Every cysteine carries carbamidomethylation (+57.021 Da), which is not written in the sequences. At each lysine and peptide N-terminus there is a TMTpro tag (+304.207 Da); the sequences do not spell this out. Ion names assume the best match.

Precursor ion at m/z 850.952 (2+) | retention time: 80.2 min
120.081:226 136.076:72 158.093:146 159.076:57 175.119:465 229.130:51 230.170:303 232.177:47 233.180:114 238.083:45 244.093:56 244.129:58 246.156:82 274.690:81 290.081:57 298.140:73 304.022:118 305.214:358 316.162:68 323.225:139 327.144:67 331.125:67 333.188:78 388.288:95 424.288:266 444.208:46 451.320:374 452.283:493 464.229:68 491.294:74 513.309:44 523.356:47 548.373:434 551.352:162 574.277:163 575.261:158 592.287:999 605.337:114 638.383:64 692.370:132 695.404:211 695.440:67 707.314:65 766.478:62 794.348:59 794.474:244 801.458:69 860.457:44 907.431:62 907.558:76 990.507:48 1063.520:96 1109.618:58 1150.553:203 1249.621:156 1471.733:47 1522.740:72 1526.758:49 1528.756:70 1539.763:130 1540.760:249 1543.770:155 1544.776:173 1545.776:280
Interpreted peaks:
- 175.119: y1 +R
- 246.156: y2 +A
- 333.188: y3 +S
- 464.229: y4 +M
- 592.287: y5 +Q
- 707.314: y6 +D
- 794.348: y7 +S
- 907.431: y8 +L
- 1063.520: y10 +GV
- 1150.553: y11 +S
- 1249.621: y12 +V
- 452.283: b1 +F
- 551.352: b2 +V
- 638.383: b3 +S
- 695.404: b4 +G
- 794.474: b5 +V
- 907.558: b6 +L
- 1109.618: b8 +SD
- 158.093: y1-NH3
- 229.130: y2-NH3
- 316.162: y3-NH3
- 574.277: y5-H2O
- 575.261: y5-NH3
- 424.288: a1
- 523.356: a2
- 766.478: a5
- 159.076: internal SA
- 244.093: internal DQ
- 244.129: internal VSG
- 331.125: internal SDQ
- 444.208: internal LSDQ
- 120.081: imm. F
- 305.214: tag ion
Interpretation: FVSGVLSDQMSAR (prob. 0.99)
Molecular formula: C67[13C]7H122N18[15N]2O23S
Explained intensity: 59%
Cleavages seen: 12 of 12
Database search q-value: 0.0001
Order not fixed by the main ion series: none

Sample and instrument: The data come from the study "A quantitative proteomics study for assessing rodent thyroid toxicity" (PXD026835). Sample species: Rattus norvegicus. Cleaved with trypsin. MS/MS on Q Exactive HF, fragmentation by HCD.